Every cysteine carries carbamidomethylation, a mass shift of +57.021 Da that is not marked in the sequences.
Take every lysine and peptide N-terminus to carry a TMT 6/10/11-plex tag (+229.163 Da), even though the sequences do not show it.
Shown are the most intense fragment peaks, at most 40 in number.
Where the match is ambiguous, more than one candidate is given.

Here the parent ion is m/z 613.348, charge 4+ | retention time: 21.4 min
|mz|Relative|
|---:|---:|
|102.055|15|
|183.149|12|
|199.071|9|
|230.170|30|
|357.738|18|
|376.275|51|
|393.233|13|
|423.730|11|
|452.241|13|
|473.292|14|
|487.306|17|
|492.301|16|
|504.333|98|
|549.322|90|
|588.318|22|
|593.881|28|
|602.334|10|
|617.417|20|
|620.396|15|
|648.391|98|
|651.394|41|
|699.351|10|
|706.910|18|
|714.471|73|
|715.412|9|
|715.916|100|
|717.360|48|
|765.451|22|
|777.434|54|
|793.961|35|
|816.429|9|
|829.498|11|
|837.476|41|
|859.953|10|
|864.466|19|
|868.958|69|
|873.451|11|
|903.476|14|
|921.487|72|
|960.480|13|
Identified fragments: 376.275 is y1; 504.333 is y2; 617.417 is y3; 714.471 is y4; 357.738 is y4²⁺; 829.498 is y5; 593.881 is y6²⁺; 651.394 is y7²⁺; 715.916 is y8²⁺; 765.451 is y9²⁺; 793.961 is y10²⁺; 837.476 is y11²⁺; 393.233 is b1; 492.301 is b2; 549.322 is b3; 648.391 is b4; 777.434 is b5; 864.466 is b6; 921.487 is b7; 868.958 is b12²⁺; 487.306 is y2-NH3; 706.910 is y8-H2O²⁺; 903.476 is b7-H2O; 859.953 is b12-H2O²⁺; 620.396 is a4; 473.292 is internal DK; 588.318 is internal DKD; 602.334 is internal EDK; 717.360 is internal EDKD; 102.055 is imm. E; 230.170 is intact tag
Top hit: YVGVESGVEDKDPLQK
Estimated confidence: 99%
Chemical formula: C101[13C]12H183N22[15N]3O34 | Theoretical neutral mass: 2449.3673 Da | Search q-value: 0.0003 | Protein: cAMP-dependent protein kinase regulatory subunit (CTHT_0052350, G0SDM9) | Residues: 376-391

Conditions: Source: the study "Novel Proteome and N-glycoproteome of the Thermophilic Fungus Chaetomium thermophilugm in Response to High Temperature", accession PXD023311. The specimen is from Thermochaetoides thermophila. Experimental condition: strain: CGMCC 3.17990; material: mycelium; medium: CCM medium; time: 3 days growth; temperature: 30, 50 and 55 °C mixed in one TMT set; fraction: 13. Protease for the digest: trypsin. The mass spectrometer used was Q Exactive Plus, with HCD as the fragmentation method.